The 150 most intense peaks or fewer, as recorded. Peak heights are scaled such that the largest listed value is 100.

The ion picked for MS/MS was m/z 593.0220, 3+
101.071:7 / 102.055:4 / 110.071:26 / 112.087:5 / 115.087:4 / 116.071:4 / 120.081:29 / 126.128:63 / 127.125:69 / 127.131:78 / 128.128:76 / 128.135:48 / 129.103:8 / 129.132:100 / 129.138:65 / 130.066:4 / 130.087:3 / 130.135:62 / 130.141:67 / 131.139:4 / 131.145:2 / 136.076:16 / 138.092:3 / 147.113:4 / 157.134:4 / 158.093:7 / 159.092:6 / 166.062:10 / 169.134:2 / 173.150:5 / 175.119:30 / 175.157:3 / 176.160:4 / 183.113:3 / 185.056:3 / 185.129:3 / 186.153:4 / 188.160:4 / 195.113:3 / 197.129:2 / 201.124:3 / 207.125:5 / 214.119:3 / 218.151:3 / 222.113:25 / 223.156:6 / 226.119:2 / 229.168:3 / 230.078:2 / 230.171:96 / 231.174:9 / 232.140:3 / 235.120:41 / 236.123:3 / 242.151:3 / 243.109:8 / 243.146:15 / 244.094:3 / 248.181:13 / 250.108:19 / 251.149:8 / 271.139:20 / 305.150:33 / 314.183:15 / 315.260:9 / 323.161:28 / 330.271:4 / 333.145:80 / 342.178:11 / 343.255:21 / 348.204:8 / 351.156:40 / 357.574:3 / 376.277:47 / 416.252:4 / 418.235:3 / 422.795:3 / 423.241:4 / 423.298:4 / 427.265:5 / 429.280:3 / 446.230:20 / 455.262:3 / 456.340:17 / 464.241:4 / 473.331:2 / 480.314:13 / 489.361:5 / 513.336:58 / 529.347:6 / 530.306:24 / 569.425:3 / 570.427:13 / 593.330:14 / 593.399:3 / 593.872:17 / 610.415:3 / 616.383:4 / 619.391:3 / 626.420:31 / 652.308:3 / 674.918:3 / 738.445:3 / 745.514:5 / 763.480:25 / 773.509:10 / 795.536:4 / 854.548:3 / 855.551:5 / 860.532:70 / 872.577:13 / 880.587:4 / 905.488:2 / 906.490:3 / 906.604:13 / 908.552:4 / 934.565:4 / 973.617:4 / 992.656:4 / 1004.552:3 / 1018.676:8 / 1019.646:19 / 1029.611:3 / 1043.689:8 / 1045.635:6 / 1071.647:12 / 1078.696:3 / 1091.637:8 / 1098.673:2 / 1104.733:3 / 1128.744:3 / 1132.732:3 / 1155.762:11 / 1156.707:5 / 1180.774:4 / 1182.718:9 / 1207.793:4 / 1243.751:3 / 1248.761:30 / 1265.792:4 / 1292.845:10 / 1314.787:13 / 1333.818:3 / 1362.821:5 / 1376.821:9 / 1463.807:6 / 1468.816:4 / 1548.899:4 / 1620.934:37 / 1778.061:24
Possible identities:
1. (+229.16)-WK(+229.16)VFIDQINR - 0.90
Mass error: -0.6 ppm | Bonds covered: 7 of 9 | From protein: Protein O-glucosyltransferase 1 (POGLUT1, Q8NBL1) | Residues the ladder does not order: Q7-N9
Matched peaks:
reporter	129.132
whole tag	230.171
reporter	127.131
reporter	128.128
reporter	127.125
reporter	130.141
reporter	129.138
reporter	126.128
reporter	130.135
reporter	128.135
y1	175.119
imm(F)	120.081
y4	530.306
b4	1019.646
b3	872.577
b2	773.509
whole tag M+1	231.174
imm(Q)	101.071
y1-17	158.093
imm(W)	159.092
imm(R-17)	112.087
a2	745.514
b3-17	855.551
b1	416.252
reporter	131.139
b5	1132.732
y8	1004.552
a5	1104.733
reporter	131.145
y7	905.488

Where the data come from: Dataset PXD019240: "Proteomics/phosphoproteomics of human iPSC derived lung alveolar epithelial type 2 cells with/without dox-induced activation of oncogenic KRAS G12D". Organism: Homo sapiens. The digesting enzyme was trypsin. Data acquired on Q Exactive HF-X. Note that fragments of known charge are reported as if singly charged.